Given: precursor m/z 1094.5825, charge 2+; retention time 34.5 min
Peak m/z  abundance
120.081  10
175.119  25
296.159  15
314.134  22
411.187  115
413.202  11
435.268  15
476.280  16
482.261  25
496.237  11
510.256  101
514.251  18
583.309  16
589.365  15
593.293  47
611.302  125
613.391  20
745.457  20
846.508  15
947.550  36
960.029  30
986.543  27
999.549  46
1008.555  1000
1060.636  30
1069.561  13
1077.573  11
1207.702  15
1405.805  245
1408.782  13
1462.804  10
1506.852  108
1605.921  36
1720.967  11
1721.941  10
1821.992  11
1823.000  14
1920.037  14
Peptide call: (carb)-EPPTDVTPTFLTTGVLSTLR (0.99)
Chemical formula: C97H158N24O33; Protein: GMP synthase [glutamine-hydrolyzing] (GMPS, P49915); Location: 570-589
Peak annotations: 120.08 is immonium F | 175.12 is y1 | 296.16 is int PPT | 314.13 is int PTD | 411.19 is int PPTD | 413.20 is int PTDV | 476.28 is y4 | 510.26 is int PPTDV | 514.25 is int PTDVT | 589.37 is y5 | 611.30 is int PPTDVT | 745.46 is y7 | 846.51 is y8 | 947.55 is y9 | 960.03 is y18++ | 999.55 is y19-H2O++ | 1008.56 is y19++ | 1060.64 is y10 | 1207.70 is y11 | 1405.81 is y13 | 1506.85 is y14 | 1605.92 is y15 | 1821.99 is y17 | 1823.00 is y17 isotope

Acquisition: The sample derives from Homo sapiens. Recorded for this sample: run type: fraction series; strain: HEK293; material: cells; fraction: 03. The peptides come from proteins digested with trypsin. Acquired with HCD fragmentation.